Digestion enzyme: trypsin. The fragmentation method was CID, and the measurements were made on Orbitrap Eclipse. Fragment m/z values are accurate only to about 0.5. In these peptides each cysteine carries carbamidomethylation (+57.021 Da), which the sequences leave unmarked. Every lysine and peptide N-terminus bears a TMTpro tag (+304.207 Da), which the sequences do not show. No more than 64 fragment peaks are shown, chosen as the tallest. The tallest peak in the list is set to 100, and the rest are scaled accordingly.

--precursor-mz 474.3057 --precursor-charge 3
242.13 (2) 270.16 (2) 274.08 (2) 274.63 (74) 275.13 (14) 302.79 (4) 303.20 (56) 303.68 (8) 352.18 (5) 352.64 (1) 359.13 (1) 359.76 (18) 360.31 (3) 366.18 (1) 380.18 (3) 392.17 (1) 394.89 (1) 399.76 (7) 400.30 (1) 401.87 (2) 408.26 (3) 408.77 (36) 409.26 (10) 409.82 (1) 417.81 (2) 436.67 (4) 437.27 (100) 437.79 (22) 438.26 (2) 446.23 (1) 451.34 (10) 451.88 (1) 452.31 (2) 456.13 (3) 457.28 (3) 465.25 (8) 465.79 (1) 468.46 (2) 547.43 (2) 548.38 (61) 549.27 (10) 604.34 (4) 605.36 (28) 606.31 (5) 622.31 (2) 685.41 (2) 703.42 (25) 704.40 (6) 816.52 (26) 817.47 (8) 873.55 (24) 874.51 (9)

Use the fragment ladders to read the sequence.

A precursor at m/z 474.3057 with charge 3+ means a neutral mass of 1419.895 Da.

y ions, from the C-terminus, starting at water plus a proton (19.018):
y1 451.34: +432.32 = K(+304.21)
y2 548.38: +97.04 = P
y3 605.36: +56.98 = G
MH+ exceeds the last y ion by 815.54, corresponding to a gap of unknown composition

b ladder (N-terminus first), start = proton (1.007):
b? 604.34: +603.33 = a gap, perhaps L/I + W, after taking off the terminal +304.21
b? 703.42: +99.08 = V
b? 816.52: +113.10 = L/I
b? 873.55: +57.03 = G
From the last b ion up to MH+ less water: 529.34 = a gap, perhaps K(+304.21) + P

Result: [603.33 Da]VLGPK, incomplete where a mass is shown. Read L as L or I.

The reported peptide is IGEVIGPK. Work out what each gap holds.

603.33 = (+304.21)-IGE (calculated 603.355)
The whole peptide comes to 1419.895 Da, against 1419.895 measured.

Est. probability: 0.98
Annotation:
451.34  y1
548.38  y2
274.63  y2++
605.36  y3
303.20  y3++
359.76  y4++
604.34  b3
703.42  b4
352.18  b4++
816.52  b5
408.77  b5++
873.55  b6
437.27  b6++
399.76  b5-H2O++
465.25  y6-NH3++ or y6-H2O++
549.27  y2 isotope
606.31  y3 isotope
704.40  b4 isotope
874.51  b6 isotope